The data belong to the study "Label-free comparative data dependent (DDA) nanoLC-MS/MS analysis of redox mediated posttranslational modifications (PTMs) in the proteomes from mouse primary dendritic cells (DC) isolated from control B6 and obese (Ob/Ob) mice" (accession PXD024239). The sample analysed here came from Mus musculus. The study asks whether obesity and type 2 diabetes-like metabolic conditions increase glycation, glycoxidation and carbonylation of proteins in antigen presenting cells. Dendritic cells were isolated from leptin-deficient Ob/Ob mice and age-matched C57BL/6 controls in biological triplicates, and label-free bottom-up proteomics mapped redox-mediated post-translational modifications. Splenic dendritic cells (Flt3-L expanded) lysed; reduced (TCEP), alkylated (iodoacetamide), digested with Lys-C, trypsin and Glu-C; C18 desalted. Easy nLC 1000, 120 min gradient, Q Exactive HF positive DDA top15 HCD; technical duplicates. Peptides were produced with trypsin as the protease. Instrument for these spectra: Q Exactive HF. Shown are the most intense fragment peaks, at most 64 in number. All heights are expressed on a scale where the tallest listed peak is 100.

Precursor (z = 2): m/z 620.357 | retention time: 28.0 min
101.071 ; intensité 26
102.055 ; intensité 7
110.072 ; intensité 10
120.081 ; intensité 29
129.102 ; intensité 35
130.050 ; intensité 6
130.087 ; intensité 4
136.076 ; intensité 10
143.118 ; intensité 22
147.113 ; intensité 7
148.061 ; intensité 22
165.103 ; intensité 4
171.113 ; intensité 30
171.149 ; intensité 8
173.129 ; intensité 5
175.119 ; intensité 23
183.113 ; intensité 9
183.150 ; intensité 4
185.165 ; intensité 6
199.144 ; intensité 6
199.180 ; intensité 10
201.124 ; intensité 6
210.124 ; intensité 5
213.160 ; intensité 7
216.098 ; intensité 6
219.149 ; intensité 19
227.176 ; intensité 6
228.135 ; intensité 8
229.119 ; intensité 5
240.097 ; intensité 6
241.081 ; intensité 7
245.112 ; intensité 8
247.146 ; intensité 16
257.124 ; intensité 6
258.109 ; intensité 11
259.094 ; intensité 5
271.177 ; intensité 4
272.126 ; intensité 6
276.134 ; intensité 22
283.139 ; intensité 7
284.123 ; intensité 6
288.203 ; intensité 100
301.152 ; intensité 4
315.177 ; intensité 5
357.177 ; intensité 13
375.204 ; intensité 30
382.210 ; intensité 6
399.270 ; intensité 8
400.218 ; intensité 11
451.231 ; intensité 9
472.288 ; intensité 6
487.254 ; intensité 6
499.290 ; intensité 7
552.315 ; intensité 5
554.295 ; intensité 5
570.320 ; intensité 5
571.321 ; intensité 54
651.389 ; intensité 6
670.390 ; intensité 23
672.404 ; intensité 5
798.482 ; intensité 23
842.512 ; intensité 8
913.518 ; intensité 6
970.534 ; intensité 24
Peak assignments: 175.119 [y1], 288.203 [y2], 571.321 [y5], 670.390 [y6], 798.482 [y7], 913.518 [y8], 970.534 [y9], 171.113 [b2], 570.320 [b6], 271.177 [y2-NH3], 554.295 [y5-NH3], 552.315 [b6-H2O], 651.389 [b7-H2O], 143.118 [a2], 201.124 [DL-CO internal], 228.135 [AVG internal], 229.119 [DL internal], 272.126 [VGD internal], 284.123 [PAD internal], 301.152 [GDK internal], 400.218 [VGDK internal]
Leading candidate: VAVGDKVPADLR
How sure: 0.65
Next best: VAVGDKVPADIR [0.35]
Mass alone cannot separate the I and L versions.